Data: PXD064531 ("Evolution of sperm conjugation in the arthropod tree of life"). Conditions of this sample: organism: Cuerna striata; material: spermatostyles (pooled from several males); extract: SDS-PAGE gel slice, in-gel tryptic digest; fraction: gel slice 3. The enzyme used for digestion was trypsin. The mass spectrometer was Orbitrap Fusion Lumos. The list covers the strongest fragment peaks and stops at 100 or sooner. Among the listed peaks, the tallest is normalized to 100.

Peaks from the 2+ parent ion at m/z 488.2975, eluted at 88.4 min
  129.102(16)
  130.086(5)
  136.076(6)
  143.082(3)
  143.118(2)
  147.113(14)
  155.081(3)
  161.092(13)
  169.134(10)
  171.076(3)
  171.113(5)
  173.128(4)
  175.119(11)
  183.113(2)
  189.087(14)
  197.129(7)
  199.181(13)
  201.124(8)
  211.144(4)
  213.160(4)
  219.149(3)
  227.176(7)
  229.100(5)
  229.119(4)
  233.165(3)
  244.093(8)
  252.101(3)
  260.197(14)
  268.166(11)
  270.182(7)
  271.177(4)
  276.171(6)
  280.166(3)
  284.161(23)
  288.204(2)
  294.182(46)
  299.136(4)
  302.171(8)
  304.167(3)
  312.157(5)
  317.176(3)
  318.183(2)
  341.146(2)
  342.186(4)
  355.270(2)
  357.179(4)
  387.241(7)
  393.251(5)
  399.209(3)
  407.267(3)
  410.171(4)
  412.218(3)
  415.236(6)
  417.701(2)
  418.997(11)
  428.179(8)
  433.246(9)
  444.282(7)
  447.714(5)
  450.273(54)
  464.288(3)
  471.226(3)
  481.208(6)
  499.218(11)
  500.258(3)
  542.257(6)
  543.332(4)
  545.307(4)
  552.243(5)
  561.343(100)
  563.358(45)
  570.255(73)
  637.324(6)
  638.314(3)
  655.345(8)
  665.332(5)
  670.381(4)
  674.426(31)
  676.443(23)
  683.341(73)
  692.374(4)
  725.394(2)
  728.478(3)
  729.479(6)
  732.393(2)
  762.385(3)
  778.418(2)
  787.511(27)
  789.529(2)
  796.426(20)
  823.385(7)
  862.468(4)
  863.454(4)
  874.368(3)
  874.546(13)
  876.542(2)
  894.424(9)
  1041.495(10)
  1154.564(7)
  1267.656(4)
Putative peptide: TSLLPGLFK [very strong]
Modified residues: none
Elemental formula: C47H78N10O12
Theoretical neutral mass: 974.5801 Da
Precursor mass error: +0.4 ppm
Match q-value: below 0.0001
Measured neutral mass: 974.580 Da
Order not fixed by the main ion series: none
Annotated peaks: [(129.102, "y1-H2O"), (130.086, "y1-NH3"), (147.113, "y1"), (161.092, "a2"), (171.076, "b2-H2O"), (189.087, "b2"), (268.166, "int. LPG"), (276.171, "y2-H2O"), (284.161, "b3-H2O"), (294.182, "y2"), (302.171, "b3"), (318.183, "int. GLF"), (407.267, "y3"), (415.236, "int. PGLF"), (464.288, "y4"), (561.343, "y5"), (674.426, "y6"), (787.511, "y7"), (874.546, "y8")]